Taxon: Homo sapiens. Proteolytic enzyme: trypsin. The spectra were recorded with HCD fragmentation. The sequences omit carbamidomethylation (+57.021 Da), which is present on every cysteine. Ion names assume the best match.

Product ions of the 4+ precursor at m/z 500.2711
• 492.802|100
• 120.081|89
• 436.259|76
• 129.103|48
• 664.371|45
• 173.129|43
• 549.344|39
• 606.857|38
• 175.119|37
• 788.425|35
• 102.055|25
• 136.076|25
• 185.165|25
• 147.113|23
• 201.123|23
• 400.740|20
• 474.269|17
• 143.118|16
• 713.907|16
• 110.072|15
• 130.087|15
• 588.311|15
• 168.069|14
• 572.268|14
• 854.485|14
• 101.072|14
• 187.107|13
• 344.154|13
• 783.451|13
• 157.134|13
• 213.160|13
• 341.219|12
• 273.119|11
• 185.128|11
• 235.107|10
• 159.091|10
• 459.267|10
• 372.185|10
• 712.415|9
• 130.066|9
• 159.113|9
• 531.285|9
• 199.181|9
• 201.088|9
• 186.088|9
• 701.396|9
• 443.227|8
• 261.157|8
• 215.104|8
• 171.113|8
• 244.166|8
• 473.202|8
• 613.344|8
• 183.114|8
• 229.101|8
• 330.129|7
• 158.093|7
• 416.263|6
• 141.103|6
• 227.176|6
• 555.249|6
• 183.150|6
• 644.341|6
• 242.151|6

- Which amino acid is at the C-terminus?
  Arginine (R)

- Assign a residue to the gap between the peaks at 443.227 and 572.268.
  The difference is 129.041, which corresponds to glutamate (E), residue mass 129.043.

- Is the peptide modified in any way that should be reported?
  No, none.

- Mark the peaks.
  175.119 -> y(1) | 474.269 -> y(4) | 400.740 -> y(7)^2 | 436.259 -> y(8)^2 | 492.802 -> y(9)^2 | 549.344 -> y(10)^2 | 606.857 -> y(11)^2 | 664.371 -> y(12)^2 | 713.907 -> y(13)^2 | 187.107 -> b(2) | 372.185 -> b(4) | 443.227 -> b(5) | 572.268 -> b(6) | 158.093 -> y(1)-NH3 | 613.344 -> y(5)-NH3 | 712.415 -> y(6)-NH3 | 783.451 -> y(7)-NH3 | 854.485 -> y(8)-NH3 | 159.113 -> a(2) | 143.118 -> internal AV-CO | 157.134 -> internal LA-CO | 171.113 -> internal AV | 185.128 -> internal LA | 186.088 -> internal GQ | 199.181 -> internal IL-CO | 201.088 -> internal AE | 215.104 -> internal VD | 227.176 -> internal IL | 242.151 -> internal AAV | 273.119 -> internal SGQ | 330.129 -> internal VDD | 101.072 -> imm(Q) | 102.055 -> imm(E)

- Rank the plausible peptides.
  - VSGQAEVDDILAAVRPTTR (99%)